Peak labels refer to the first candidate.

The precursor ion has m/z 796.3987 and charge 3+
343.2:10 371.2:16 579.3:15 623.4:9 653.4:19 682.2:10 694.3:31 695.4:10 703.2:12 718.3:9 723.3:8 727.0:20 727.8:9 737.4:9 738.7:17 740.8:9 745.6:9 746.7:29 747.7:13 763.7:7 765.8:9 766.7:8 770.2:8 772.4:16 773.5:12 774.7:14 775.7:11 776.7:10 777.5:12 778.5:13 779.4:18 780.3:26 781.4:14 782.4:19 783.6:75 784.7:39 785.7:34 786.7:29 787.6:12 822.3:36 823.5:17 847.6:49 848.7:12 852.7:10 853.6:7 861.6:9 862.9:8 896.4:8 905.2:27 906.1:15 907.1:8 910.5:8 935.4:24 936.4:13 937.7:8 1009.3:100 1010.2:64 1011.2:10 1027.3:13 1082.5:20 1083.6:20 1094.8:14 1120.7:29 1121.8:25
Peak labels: 1009.3 -> y17^2, 783.6 -> b14^2, 847.6 -> b15^2, 822.3 -> y7, 694.3 -> y6, 905.2 -> b16^2, 935.4 -> y8, 727.0 -> b13^2, 1082.5 -> y9, 653.4 -> b7, 823.5 -> y7 isotope, 371.2 -> b4, 579.3 -> y5, 936.4 -> y8 isotope, 695.4 -> y6 isotope, 623.4 -> y10^2
Top candidate: ISGLPGKPNMFYFIQDPDGYK
Conf.: firm, 99%
Also possible: none close
Formula: C112H163N25O31S | Monoisotopic mass: 2386.1668 Da | Share of listed intensity explained: 40% | Bonds covered: 8 of 20 | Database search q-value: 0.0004 | Protein: Aldoketomutase (gloA, A0A0H1UM55) | Position in protein: 98-118 | Taxon: Streptococcus agalactiae | Order not shown by the fragments: I1-L4, P5-K7, P8-F11, P17-K21

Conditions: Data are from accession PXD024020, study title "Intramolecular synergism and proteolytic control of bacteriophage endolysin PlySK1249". Species in the dataset: Streptococcus agalactiae FSL S3-026 and Streptococcus dysgalactiae subsp. equisimilis SK1249. The protein sample was treated with trypsin for digestion. Expect fragment mass errors of up to 0.5 m/z.